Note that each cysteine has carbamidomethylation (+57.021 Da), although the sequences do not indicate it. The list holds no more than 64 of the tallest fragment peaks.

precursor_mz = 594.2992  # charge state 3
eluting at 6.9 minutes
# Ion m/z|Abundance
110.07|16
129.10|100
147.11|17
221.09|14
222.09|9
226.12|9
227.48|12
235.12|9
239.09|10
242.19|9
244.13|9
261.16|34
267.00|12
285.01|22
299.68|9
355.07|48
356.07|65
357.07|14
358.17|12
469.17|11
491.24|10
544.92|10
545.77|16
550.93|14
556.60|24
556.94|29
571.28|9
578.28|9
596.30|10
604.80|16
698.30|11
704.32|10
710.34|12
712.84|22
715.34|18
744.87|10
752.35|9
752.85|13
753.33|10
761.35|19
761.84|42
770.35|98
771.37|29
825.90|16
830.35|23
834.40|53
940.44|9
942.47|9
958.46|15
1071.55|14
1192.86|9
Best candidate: IKDSEHLKDHSTENK, probability 0.99
Matched intensity: 65%
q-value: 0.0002
Source protein: LIM domain and actin binding 1 (LIMA1, A0A3Q1MSV9)
Location: 145-159
Precursor neutral mass: 1779.876 Da
Residues the ladder does not order: S4-E5, T12-E13
Peak identities: 110.07 Imm-H; 129.10 y1-H2O; 147.11 y1; 242.19 b2; 244.13 y2-NH3; 261.16 y2; 358.17 y6++; 491.24 y4; 556.60 y14+++; 556.94 y14+++ 13C; 578.28 y5; 596.30 y10-NH3++; 604.80 y10++; 698.30 y6-NH3; 704.32 y12-NH3++; 710.34 b6; 712.84 y12++; 715.34 y6; 752.35 b13-NH3++; 752.85 b13-NH3++ 13C; 761.35 y13-H2O++; 761.84 y13-NH3++; 770.35 y13++; 825.90 y14-NH3++; 830.35 y7; 834.40 y14++; 940.44 y8-H2O; 958.46 y8; 1071.55 y9

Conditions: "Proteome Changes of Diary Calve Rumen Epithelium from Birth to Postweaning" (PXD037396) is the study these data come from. The sample was sourced from Bos taurus. The study follows how the rumen epithelium of dairy calves changes in protein make-up from birth to after weaning. Male Holstein calves were sampled at day 0, 30, 60 and 90 of age, five per age. Their rumen epithelium was profiled by label-free shotgun proteomics. Experimental condition: strain: Holstein; material: rumen epithelium. The enzyme used for digestion was trypsin. Instrument used: Q Exactive HF. Fragmentation used: HCD.